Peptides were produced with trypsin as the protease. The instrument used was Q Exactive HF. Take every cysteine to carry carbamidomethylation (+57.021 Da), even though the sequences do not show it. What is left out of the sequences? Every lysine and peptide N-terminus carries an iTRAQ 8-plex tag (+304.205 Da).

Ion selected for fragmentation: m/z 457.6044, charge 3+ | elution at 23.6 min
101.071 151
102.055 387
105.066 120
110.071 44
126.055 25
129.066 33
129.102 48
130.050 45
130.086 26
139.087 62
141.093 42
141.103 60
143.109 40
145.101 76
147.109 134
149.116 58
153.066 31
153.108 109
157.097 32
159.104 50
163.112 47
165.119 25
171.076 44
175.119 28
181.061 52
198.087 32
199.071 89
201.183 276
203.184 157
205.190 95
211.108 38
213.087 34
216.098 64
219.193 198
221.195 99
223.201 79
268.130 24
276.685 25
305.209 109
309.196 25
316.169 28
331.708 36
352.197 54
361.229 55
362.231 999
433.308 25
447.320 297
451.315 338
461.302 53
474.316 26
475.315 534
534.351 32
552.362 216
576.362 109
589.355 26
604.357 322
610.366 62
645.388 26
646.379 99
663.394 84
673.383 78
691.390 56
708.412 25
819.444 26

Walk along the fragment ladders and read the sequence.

The precursor ion at m/z 457.6044 carries charge 3+, so its neutral mass is 1369.791 Da.

b ions read from the N-terminal end; the starting point is a proton (1.007):
b1 362.231: +361.224 = G with the terminal +304.21
b2 475.315: +113.084 = L/I
b3 604.357: +129.042 = E
b4 691.390: +87.033 = S
b5 819.444: +128.054 = Q
Interval from the last b ion to the full peptide (MH+ less H2O): 533.34 = a gap that fits K(+304.21) + T (order open)

Reading, N- to C-terminus: GLESQ[gap 533.34] (unresolved stretches are given as masses). L stands for leucine or isoleucine, which have the same mass.

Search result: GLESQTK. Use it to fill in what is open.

TK[iTRAQ8plex] accounts for the 533.34 gap (calc. 533.348).
Calculated mass 1369.803 Da; observed 1369.791 Da.

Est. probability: 0.98
Annotation: 101.07 immonium Q, 102.06 immonium E, 198.09 int(SQ-H2O), 216.10 int(SQ), 276.69 y2++, 305.21 whole tag, 331.71 y3-H2O++, 362.23 b1+, 433.31 y1-H2O+, 447.32 a2+, 451.32 y1+, 475.32 b2+, 534.35 y2-H2O+, 552.36 y2+, 576.36 a3+, 604.36 b3+, 663.39 y3-NH3+, 673.38 b4-H2O+, 691.39 b4+, 819.44 b5+